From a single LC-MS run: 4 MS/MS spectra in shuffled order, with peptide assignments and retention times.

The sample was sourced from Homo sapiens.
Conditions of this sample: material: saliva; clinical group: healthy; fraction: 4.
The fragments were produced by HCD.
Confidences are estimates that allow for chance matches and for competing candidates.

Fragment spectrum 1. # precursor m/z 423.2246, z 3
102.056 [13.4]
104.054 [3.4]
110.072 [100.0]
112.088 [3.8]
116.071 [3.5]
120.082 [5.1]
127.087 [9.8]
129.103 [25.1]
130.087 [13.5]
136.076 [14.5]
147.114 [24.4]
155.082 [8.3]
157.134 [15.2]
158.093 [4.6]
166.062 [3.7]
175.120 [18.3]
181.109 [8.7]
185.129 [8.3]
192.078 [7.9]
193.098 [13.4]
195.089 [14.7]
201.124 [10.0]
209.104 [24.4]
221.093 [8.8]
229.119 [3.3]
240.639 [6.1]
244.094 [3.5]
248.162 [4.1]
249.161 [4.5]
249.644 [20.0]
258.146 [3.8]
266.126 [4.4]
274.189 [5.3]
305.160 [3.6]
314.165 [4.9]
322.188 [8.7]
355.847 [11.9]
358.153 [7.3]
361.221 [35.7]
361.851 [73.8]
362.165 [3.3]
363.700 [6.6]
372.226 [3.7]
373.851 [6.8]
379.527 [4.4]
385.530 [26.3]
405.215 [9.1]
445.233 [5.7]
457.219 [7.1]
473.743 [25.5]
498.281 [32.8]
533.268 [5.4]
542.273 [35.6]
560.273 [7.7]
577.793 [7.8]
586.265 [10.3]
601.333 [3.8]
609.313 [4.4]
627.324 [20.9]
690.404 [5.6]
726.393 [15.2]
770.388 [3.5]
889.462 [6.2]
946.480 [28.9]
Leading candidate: IAHGYVEHSVR (99%)
Ions assigned: 175.120 y1 | 274.189 y2 | 361.221 y3 | 498.281 y4 | 249.644 y4²⁺ | 627.324 y5 | 314.165 y5²⁺ | 726.393 y6 | 363.700 y6²⁺ | 889.462 y7 | 445.233 y7²⁺ | 946.480 y8 | 473.743 y8²⁺ | 361.851 y9³⁺ | 577.793 y10²⁺ | 385.530 y10³⁺ | 185.129 b2 | 322.188 b3 | 542.273 b5 | 770.388 b7 | 158.093 y1-NH3 | 240.639 y4-H2O²⁺ | 609.313 y5-H2O | 305.160 y5-H2O²⁺ | 533.268 y9-H2O²⁺ | 157.134 a2 | 181.109 internal-AH-CO | 193.098 internal-GY-CO | 195.089 internal-HG | 201.124 internal-VE-CO | 209.104 internal-AH | 221.093 internal-GY | 229.119 internal-VE | 266.126 internal-AHG | 358.153 internal-HGY | 457.219 internal-HGYV | 102.056 imm. E | 110.072 imm. H | 112.088 imm. R-NH3 | 136.076 imm. Y
Eluted at 29.4 min

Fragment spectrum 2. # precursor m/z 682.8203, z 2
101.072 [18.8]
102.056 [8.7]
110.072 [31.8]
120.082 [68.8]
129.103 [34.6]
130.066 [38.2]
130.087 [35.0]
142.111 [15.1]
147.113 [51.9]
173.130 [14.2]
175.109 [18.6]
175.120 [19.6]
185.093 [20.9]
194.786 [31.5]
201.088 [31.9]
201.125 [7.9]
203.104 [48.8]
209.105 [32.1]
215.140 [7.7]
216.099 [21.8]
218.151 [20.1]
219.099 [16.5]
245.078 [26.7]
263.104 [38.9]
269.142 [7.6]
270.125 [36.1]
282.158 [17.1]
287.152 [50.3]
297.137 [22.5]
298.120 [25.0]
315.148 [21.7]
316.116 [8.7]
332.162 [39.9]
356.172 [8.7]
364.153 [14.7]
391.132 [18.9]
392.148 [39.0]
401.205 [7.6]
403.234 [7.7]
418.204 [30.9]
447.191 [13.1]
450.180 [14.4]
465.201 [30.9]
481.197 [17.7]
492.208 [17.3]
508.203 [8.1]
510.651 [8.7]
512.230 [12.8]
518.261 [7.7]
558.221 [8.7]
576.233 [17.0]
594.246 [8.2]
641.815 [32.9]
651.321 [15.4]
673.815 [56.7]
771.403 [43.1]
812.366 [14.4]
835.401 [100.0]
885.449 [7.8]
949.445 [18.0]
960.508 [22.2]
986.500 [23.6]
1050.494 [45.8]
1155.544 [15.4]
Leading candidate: QWTNPSTM[+15.9949]ANAK (99%)
Ions assigned: 147.113 y1 | 218.151 y2 | 403.234 y4 | 651.321 y6 | 835.401 y8 | 418.204 y8²⁺ | 949.445 y9 | 1050.494 y10 | 315.148 b2 | 129.103 y1-H2O | 130.087 y1-NH3 | 201.125 y2-NH3 | 771.403 y8-CH4SO | 885.449 y9-CH4SO | 986.500 y10-CH4SO | 297.137 b2-H2O | 298.120 b2-NH3 | 512.230 b4-H2O | 101.072 a1 | 287.152 a2 | 673.815 parent-H2O²⁺
Eluted at 42.5 min

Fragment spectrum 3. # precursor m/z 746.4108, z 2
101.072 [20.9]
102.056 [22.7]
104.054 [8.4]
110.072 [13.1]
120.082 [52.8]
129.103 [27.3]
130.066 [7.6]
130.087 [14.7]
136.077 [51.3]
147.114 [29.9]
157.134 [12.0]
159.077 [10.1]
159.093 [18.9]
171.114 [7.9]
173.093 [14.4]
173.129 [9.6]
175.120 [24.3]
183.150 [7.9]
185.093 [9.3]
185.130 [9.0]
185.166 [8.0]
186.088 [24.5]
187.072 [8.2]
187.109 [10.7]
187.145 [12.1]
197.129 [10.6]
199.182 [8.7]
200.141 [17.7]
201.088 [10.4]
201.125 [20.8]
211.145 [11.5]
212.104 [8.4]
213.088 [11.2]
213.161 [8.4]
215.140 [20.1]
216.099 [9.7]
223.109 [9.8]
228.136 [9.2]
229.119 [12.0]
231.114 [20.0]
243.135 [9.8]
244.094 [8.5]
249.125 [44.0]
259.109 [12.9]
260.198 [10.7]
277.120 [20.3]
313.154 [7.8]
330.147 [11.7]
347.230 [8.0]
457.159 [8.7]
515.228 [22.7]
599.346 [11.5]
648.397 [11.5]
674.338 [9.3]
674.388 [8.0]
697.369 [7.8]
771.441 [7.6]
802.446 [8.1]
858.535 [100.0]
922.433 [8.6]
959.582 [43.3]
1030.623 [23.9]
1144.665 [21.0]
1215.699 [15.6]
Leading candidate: EFANATPLSTLSLK (99%)
Ions assigned: 147.114 y1 | 260.198 y2 | 347.230 y3 | 648.397 y6 | 858.535 y8 | 959.582 y9 | 1030.623 y10 | 1144.665 y11 | 1215.699 y12 | 277.120 b2 | 129.103 y1-H2O | 130.087 y1-NH3 | 599.346 y12-H2O²⁺ | 259.109 b2-H2O | 330.147 b3-H2O | 515.228 b5-H2O | 102.056 a1 | 249.125 a2 | 173.093 internal-AT | 173.129 internal-LS-CO | 183.150 internal-PL-CO | 186.088 internal-AN | 187.145 internal-TL-CO | 197.129 internal-TL-H2O | 201.125 internal-LS | 211.145 internal-PL | 215.140 internal-TL | 120.082 imm. F
Eluted at 94.6 min

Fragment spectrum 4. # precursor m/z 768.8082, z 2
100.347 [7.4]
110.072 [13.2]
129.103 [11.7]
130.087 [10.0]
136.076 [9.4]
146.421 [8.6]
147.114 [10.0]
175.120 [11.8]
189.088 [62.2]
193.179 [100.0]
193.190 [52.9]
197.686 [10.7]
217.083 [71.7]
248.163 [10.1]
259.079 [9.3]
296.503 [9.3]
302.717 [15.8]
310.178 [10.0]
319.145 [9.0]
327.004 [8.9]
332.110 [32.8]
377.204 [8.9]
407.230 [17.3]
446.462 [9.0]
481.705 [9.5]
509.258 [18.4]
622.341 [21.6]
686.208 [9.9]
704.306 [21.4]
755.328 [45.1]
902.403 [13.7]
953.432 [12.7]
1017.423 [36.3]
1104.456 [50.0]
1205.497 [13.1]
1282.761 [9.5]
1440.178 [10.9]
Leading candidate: SEDTSDFSGM[+15.9949]SETK (99%)
Ions assigned: 147.114 y1 | 248.163 y2 | 377.204 y3 | 755.328 y7 | 902.403 y8 | 1017.423 y9 | 1104.456 y10 | 1205.497 y11 | 217.083 b2 | 332.110 b3 | 129.103 y1-H2O | 130.087 y1-NH3 | 953.432 y9-CH4SO | 189.088 a2
Eluted at 36.6 min